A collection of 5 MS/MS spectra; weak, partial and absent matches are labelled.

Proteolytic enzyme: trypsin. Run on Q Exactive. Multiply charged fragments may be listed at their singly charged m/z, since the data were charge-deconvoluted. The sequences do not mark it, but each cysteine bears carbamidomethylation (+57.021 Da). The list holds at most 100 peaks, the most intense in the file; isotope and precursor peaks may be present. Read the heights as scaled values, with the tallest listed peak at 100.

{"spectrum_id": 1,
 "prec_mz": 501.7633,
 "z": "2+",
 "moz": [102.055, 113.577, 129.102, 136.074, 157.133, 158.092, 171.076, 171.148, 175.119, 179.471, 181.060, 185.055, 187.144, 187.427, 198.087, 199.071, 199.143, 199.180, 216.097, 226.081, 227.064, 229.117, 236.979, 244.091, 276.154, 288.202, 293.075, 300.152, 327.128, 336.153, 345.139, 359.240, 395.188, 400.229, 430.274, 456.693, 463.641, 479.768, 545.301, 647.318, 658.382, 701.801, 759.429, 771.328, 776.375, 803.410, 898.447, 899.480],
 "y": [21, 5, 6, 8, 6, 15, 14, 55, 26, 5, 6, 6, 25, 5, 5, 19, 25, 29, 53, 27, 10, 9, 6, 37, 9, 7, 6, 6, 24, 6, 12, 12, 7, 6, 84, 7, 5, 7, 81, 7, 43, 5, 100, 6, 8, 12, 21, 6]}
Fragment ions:
102.055: immonium E
158.092: y(1)-NH3
175.119: y(1)
216.097: a(2)
226.081: b(2)-H2O
227.064: b(2)-NH3
229.117: int. ID
244.091: b(2)
288.202: y(2)
300.152: int. IDA
327.128: b(3)-H2O
345.139: b(3)
359.240: y(3)
430.274: y(4)
545.301: y(5)
658.382: y(6)
759.429: y(7)
Peptide: NETIDAALR
Probability: 99%
Modified residues: none | Elemental formula: C41H71N13O16 | Matched intensity: 62% | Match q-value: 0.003

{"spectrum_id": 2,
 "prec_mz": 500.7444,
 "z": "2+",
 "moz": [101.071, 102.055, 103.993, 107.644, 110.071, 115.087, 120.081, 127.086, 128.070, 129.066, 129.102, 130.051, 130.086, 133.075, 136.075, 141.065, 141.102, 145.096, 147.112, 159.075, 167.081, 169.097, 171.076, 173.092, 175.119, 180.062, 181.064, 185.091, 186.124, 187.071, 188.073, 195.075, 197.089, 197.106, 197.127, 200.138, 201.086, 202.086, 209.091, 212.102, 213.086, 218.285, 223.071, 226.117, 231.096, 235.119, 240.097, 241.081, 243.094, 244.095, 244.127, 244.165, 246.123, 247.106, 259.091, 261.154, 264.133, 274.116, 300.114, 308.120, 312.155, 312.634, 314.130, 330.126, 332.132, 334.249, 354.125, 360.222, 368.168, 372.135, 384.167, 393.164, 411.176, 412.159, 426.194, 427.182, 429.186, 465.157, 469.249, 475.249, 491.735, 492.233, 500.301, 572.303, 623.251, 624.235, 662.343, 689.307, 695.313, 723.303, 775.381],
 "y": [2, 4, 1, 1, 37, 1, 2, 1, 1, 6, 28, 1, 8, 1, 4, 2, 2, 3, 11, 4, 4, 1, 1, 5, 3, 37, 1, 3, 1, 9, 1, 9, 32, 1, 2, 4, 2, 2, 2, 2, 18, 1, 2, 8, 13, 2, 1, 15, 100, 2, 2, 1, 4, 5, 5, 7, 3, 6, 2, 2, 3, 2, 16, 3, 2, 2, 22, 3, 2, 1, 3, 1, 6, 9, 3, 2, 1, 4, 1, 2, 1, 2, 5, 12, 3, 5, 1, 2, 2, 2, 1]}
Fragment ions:
101.071: a(1)
110.071: immonium H
129.102: y(1)-H2O
130.086: y(1)-NH3
136.075: immonium Y
147.112: y(1)
244.127: y(2)-NH3
261.154: y(2)
264.133: a(2)
274.116: b(2)-H2O
312.155: int. PDV
360.222: y(3)
411.176: b(3)-H2O
412.159: b(3)-NH3
426.194: int. PDVN
429.186: b(3)
475.249: y(4)
491.735: parent-H2O²⁺
492.233: parent-NH3²⁺
572.303: y(5)
623.251: b(5)-H2O
624.235: b(5)-NH3
723.303: b(6)-NH3
Peptide: QYHPDVNK
Probability: 90%
Modified residues: none | Elemental formula: C44H65N13O14 | Matched intensity: 29% | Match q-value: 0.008

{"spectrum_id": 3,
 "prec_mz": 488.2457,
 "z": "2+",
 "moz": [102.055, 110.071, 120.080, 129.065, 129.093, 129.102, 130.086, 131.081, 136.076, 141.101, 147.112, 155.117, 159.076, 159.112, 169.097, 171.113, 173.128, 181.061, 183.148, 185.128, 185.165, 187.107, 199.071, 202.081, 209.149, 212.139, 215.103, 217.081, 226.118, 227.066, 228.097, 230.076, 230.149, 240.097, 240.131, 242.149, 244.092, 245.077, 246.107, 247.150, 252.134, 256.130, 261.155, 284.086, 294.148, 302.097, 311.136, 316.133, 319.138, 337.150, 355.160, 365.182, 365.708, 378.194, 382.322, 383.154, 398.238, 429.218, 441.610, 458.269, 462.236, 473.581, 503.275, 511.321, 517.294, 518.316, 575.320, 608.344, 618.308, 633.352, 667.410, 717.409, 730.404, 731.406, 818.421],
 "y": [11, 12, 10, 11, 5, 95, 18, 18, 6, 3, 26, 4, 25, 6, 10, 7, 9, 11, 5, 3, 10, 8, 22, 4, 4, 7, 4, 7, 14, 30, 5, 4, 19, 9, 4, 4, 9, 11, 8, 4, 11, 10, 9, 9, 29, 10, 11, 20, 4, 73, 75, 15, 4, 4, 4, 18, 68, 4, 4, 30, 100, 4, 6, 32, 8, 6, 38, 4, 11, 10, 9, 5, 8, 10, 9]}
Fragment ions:
102.055: a(1)
129.102: y(1)-H2O
130.086: y(1)-NH3
147.112: y(1)
217.081: a(2)
227.066: b(2)-H2O
230.149: y(2)-CH4SO
245.077: b(2)
284.086: b(3)-H2O
294.148: y(2)
302.097: b(3)
316.133: int. PAM(+15.99)
365.182: y(3)
383.154: b(4)-H2O
398.238: y(4)-CH4SO
429.218: int. LPAM(+15.99)
462.236: y(4)
511.321: y(5)-CH4SO
575.320: y(5)
667.410: y(7)-CH4SO
731.406: y(7)
Peptide: EDGVLPAM(+15.99)K
Probability: 98%
Modified residues: oxidation on M8 | Elemental formula: C41H70N10O15S | Matched intensity: 50% | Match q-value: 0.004

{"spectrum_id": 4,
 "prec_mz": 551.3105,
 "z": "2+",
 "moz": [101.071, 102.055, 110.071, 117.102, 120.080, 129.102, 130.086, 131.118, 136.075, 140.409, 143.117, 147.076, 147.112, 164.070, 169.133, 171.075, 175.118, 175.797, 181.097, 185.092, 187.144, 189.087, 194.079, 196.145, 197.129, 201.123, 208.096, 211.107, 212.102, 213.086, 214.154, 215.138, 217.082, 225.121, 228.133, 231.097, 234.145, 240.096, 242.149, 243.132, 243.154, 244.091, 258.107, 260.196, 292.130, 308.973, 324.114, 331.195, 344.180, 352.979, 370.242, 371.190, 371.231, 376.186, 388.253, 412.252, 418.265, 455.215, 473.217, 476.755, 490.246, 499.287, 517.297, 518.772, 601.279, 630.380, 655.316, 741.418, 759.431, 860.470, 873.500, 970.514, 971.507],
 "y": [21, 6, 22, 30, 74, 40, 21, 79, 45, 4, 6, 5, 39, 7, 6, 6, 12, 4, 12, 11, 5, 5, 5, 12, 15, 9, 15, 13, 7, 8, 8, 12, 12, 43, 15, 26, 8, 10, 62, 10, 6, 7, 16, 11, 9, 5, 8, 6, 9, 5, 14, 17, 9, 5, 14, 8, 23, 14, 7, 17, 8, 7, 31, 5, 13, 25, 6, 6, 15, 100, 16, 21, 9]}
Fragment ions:
101.071: immonium Q
102.055: immonium E
129.102: y(1)-H2O
130.086: y(1)-NH3
147.112: y(1)
214.154: a(2)
225.121: b(2)-NH3
242.149: b(2)
243.154: b(2) 13C
260.196: y(2)
344.180: int. TEI
370.242: y(3)-H2O
371.190: int. IEQ
371.231: y(3)-NH3
388.253: y(3)
455.215: b(4)-NH3
499.287: y(4)-H2O
517.297: y(4)
630.380: y(5)
741.418: y(6)-H2O
860.470: y(7)
970.514: y(8)-H2O
Peptide: IQTEIEQIK
Probability: 99%
Modified residues: none | Elemental formula: C48H84N12O17 | Matched intensity: 43% | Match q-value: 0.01

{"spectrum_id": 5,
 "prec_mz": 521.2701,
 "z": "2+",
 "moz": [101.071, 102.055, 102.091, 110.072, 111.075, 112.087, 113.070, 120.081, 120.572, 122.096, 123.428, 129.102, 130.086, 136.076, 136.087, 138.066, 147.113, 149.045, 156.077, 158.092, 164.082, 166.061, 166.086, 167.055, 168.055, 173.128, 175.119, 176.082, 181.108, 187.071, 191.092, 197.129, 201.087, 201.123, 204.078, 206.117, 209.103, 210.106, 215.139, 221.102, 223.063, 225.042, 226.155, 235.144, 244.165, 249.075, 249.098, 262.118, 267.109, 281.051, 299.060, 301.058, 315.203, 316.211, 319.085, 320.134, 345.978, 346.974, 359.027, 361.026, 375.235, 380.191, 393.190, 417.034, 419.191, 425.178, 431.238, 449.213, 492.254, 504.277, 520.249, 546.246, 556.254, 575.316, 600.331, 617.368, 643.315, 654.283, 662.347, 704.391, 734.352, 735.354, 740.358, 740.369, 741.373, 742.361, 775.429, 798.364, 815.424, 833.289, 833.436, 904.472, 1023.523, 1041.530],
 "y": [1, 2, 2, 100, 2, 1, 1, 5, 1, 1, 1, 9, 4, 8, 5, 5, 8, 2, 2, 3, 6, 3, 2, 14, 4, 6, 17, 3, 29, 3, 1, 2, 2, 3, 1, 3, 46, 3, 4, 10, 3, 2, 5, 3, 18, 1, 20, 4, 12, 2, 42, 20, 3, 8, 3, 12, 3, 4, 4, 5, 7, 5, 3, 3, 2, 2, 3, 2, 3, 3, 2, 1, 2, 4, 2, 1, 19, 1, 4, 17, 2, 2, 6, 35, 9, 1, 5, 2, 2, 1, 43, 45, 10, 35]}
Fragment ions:
102.055: a(1)
110.072: immonium H
111.075: immonium H 13C
129.102: y(1)-H2O
130.086: y(1)-NH3
136.076: immonium Y
147.113: y(1)
226.155: y(2)-H2O
244.165: y(2)
249.098: b(2)-H2O
267.109: b(2)
315.203: y(3)
380.191: b(3)
419.191: int. SPYA
449.213: b(4)-H2O
575.316: y(5)
662.347: y(6)
775.429: y(7)
798.364: b(7)
1041.530: parent
Peptide: EHLSPYAPK
Probability: 45%
Also possible: HELSPYAPK - 15%